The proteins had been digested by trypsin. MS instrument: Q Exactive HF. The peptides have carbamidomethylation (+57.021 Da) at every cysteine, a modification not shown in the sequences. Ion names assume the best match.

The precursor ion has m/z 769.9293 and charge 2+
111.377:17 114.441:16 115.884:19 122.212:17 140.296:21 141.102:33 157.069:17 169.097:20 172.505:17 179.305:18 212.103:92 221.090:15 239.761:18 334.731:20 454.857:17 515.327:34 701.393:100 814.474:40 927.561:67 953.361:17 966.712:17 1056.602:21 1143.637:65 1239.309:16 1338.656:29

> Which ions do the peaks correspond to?
y(5)	515.33
y(7)	701.39
y(8)	814.47
y(9)	927.56
y(10)	1056.60
y(11)	1143.64
b(2)	169.10
a(2)	141.10
internal-PN	212.10

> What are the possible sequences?
APNLSELIGEVIGAR
Posterior probability: 99%

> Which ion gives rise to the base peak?
The signal at m/z 701.393 is annotated y(7): the last 7 residues (GEVIGAR), charge 1+.

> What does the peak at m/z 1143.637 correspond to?
Peak m/z 1143.637 -> y(11): the last 11 residues (SELIGEVIGAR), charge 1+.

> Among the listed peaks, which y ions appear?
y5, y7, y8, y9, y10 and y11.